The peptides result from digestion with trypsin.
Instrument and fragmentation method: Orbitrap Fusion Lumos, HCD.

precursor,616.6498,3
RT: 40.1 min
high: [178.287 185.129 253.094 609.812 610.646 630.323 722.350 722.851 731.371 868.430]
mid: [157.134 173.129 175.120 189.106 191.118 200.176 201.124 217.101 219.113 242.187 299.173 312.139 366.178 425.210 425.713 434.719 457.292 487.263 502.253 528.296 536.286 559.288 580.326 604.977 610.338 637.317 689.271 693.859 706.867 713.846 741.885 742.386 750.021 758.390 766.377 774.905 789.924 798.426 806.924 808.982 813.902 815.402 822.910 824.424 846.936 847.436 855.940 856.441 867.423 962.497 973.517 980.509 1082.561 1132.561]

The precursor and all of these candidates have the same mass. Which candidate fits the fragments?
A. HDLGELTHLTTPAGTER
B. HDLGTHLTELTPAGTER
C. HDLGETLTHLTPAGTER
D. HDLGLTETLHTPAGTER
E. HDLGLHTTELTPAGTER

(D)
The b and y ion matches total 13 for A, 11 for B, 14 for C, 18 for D and 12 for E.

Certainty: almost certain, 99%
Identified fragments:
- 630.323: y6+
- 610.646: prec-H2O+++
- 731.371: y7+
- 253.094: b2+
- 609.812: b11++
- 868.430: y8+
- 856.441: y16++ 13C
- 798.426: y15++
- 559.288: b10++
- 855.940: y16++
- 980.509: b9+
- 425.713: y8-H2O++
- 693.859: b13++
- 867.423: b8+
- 847.436: y16-H2O++ 13C
- 742.386: y14++ 13C
- 741.885: y14++
- 962.497: b9-H2O+
- 175.120: y1+
- 434.719: y8++
- 366.178: b3+
- 846.936: y16-H2O++
- 766.377: b7+
- 1082.561: y10+
- 425.210: b8-H2O++
- 536.286: b5+